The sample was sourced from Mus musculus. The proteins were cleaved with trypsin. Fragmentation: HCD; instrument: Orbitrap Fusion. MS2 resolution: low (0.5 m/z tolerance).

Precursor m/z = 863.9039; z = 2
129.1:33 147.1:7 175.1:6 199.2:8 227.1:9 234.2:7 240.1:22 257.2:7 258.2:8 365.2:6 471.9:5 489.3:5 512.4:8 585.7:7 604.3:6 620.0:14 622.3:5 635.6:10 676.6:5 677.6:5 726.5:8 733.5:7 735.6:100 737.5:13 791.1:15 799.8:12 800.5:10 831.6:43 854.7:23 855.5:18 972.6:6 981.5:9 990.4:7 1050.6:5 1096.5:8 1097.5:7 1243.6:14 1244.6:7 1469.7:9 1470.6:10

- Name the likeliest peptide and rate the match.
  KEPEFDDEPKFMSK [99%]

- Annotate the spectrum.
  147.1 (y1) | 234.2 (y2) | 365.2 (y3) | 512.4 (y4) | 737.5 (y6) | 981.5 (y8) | 1096.5 (y9) | 1243.6 (y10) | 1469.7 (y12) | 735.6 (y12 2+) | 799.8 (y13 2+) | 258.2 (b2) | 990.4 (b8) | 129.1 (y1-H2O) | 726.5 (y12-H2O 2+) | 240.1 (b2-H2O) | 972.6 (b8-H2O) | 791.1 (b13 2+ or y13-H2O 2+) | 854.7 (p-H2O 2+) | 1097.5 (y9 isotope) | 1244.6 (y10 isotope) | 1470.6 (y12 isotope)

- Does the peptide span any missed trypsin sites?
  The chain stayed uncut after K1 and K10, which makes 2.

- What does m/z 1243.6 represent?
  Peak at m/z 1243.6, assigned y10: the last 10 residues (FDDEPKFMSK), charge 1+.